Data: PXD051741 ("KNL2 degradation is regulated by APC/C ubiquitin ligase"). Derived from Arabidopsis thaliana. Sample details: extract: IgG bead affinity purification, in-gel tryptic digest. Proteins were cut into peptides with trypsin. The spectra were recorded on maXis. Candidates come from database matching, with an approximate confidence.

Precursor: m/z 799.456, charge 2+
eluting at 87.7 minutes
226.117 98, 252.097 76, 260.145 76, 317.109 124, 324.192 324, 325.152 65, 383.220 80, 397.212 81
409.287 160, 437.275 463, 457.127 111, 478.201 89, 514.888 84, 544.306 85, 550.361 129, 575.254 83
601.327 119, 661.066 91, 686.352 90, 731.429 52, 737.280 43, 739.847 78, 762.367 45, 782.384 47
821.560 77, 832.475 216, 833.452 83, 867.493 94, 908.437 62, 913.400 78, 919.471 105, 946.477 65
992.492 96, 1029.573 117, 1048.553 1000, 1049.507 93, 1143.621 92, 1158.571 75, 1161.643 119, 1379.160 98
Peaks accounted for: y9 at 1048.55, b4 at 437.28, b3 at 324.19, y7 at 832.48, b5 at 550.36, y5-NH3 at 601.33, y10 at 1161.64, b8 at 867.49, y10-H2O at 1143.62, y6 at 731.43
Sequence: [Gln->pyro-Glu]-QVILLSETIQELTK
Reliability: fairly confident
Formula: C72H124N16O24 | Intensity explained: 51% | Bond coverage: 5 of 13 | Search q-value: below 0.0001 | Measured neutral mass: 1596.897 Da | Residues whose order the peaks leave open: Q1-I3, S6-E7, I9-K14